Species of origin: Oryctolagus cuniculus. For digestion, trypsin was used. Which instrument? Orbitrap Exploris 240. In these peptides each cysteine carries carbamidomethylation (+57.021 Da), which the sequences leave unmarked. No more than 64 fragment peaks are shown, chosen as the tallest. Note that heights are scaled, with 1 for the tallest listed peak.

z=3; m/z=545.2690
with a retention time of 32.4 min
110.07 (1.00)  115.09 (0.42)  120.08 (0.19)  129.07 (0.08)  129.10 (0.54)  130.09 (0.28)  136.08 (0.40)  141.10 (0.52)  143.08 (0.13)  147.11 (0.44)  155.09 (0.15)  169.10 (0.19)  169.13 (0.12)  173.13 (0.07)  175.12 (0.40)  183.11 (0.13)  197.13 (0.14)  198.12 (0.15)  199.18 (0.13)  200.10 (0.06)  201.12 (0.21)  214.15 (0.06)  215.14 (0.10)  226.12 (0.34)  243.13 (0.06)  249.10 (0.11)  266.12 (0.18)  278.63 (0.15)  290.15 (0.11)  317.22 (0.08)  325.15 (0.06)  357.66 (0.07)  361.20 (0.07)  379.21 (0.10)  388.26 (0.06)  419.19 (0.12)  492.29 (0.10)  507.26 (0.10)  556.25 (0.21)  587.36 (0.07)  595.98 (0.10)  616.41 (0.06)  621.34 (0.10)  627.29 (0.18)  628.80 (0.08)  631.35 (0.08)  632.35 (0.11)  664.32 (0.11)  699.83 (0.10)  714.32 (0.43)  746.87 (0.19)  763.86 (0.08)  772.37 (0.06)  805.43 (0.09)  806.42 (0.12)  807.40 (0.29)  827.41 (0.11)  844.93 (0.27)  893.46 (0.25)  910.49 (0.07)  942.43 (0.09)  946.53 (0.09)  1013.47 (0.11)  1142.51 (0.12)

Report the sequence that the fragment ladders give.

The uncharged mass of the precursor at m/z 545.2690 (3+) is 1632.785 Da.

y series, C-terminal end first, starting from the mass of water plus a proton (19.018):
y1 175.12: +156.10 = R
y2 290.15: +115.03 = D
y3 419.19: +129.04 = E
y4 556.25: +137.06 = H
y5 627.29: +71.04 = A
y6 714.32: +87.03 = S
y7 827.41: +113.09 = L/I
y8 942.43: +115.02 = D
y9 1013.47: +71.04 = A
y10 1142.51: +129.04 = E
Remaining mass between the last y ion and MH+: 491.28 = a stretch of undetermined residues

Beginning at a proton (1.007), read the b ions from the N-terminus:
b2 266.12: +265.11 = maybe H + Q; order not shown
b3 379.21: +113.09 = L/I
b4 492.29: +113.08 = L/I
b5 621.34: +129.05 = E
b 807.40: +186.06 = maybe W, or A + D, or E + G; order not shown

The steps fix {265.11}LLEADLSAHEDR, where a mass stands for residues that they leave open. Each L may be isoleucine.

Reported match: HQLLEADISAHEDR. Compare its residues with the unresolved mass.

- HQ: calculated 265.117, observed 265.11
Peptide mass: 1632.786 Da (calculated).

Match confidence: 99%
Annotated peaks: 110.07 (Imm-H) | 175.12 (y1) | 249.10 (b2-NH3) | 266.12 (b2) | 278.63 (y4++) | 290.15 (y2) | 357.66 (y6++) | 361.20 (b3-H2O) | 379.21 (b3) | 419.19 (y3) | 492.29 (b4) | 556.25 (y4) | 621.34 (b5) | 627.29 (y5) | 664.32 (b12-NH3++) | 714.32 (y6) | 807.40 (b7) | 827.41 (y7) | 942.43 (y8) | 1013.47 (y9) | 1142.51 (y10)